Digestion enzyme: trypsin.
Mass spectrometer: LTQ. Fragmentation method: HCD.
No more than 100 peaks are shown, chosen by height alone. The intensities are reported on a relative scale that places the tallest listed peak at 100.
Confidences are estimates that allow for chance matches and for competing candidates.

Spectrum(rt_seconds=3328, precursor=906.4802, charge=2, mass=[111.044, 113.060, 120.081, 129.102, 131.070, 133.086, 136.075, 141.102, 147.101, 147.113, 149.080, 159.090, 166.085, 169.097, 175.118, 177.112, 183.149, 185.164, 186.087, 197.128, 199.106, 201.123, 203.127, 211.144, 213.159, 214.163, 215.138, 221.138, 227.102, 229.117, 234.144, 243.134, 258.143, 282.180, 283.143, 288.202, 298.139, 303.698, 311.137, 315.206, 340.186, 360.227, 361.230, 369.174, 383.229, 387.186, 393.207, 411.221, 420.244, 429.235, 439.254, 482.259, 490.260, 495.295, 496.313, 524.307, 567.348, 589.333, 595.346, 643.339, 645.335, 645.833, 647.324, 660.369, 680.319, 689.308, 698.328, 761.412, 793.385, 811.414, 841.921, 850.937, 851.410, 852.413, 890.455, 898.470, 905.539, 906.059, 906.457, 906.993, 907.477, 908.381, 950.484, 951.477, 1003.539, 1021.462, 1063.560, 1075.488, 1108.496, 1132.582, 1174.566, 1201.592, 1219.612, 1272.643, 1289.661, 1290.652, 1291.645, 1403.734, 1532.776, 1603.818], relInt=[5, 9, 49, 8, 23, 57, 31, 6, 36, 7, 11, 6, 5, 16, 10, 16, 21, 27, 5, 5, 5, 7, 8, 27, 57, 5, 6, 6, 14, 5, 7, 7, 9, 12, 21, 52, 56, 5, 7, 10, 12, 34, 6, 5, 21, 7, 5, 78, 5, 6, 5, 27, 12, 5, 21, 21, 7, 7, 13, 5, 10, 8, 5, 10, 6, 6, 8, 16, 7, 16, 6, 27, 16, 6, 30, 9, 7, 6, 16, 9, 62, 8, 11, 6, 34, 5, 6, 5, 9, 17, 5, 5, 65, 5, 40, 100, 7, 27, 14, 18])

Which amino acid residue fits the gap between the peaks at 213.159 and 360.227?
The difference is 147.068, which corresponds to phenylalanine (F), residue mass 147.068.

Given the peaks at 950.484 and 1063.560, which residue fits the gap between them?
The peaks are 113.076 apart, matching leucine or isoleucine (L/I) with residue mass 113.084.

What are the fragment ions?
147.113 y1 +K; 647.324 y5; 851.410 y7 +GF; 950.484 y8 +V; 1063.560 y9 +I; 1289.661 y11 +PE; 645.335 y11^2; 213.159 b2 +LV; 360.227 b3 +F; 129.102 y1-H2O; 258.143 y2-H2O; 387.186 y3-H2O; 1272.643 y11-NH3; 185.164 a2; 340.186 PEI internal; 439.254 PEIV internal; 120.081 Imm-F; 136.075 Imm-Y; 214.163 b2 M+1; 361.230 b3 M+1; 645.833 y11^2 M+1; 852.413 y7 M+1

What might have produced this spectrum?
* LVFYPEIVGFIEEEK | 0.99

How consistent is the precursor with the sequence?
Against the calculated m/z of 906.4769, the error is +3.6 ppm.